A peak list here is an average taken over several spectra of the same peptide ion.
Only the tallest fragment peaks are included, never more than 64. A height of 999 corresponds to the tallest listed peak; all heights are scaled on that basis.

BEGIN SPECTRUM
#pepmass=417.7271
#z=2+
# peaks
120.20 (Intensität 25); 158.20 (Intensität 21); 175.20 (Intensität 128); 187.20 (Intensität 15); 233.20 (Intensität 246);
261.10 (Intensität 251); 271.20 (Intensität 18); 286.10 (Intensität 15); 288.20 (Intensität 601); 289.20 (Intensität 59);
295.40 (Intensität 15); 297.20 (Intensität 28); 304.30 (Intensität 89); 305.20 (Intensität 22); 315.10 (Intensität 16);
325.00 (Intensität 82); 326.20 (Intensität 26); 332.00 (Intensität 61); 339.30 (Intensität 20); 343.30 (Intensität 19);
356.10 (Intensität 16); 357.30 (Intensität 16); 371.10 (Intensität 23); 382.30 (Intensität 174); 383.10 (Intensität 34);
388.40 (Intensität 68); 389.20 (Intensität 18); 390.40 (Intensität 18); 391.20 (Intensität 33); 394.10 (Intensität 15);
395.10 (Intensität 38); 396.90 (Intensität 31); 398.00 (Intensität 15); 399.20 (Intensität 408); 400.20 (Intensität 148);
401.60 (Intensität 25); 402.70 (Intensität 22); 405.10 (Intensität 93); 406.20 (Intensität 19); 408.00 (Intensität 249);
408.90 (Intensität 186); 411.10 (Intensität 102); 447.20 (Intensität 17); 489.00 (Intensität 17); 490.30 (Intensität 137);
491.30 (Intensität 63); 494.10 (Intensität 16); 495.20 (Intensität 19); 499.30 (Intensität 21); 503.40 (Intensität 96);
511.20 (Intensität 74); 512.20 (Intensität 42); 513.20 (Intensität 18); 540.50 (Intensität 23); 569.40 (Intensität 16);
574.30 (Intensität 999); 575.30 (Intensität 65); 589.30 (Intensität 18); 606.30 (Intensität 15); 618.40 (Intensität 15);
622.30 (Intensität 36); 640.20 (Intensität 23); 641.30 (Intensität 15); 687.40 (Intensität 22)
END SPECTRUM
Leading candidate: FLADVNR
Certainty: confident
Alternative assignments: n/a
Mods: none
Calculated monoisotopic mass: 833.4396 Da
Matched intensity: 38%
Protein: Transcription initiation factor TFIID subunit 7 (taf7, O13701)
Position in protein: 370-376
Matched peaks:
mz,ion
175.20,y1
388.40,y3
503.40,y4
574.30,y5
687.40,y6
261.10,b2
158.20,y1-NH3
233.20,a2
304.30,a3
389.20,y3 iso1
575.30,y5 iso1

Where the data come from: Sample species: Schizosaccharomyces pombe. The fragmentation method was CID. Fragment tolerance: 0.5 m/z.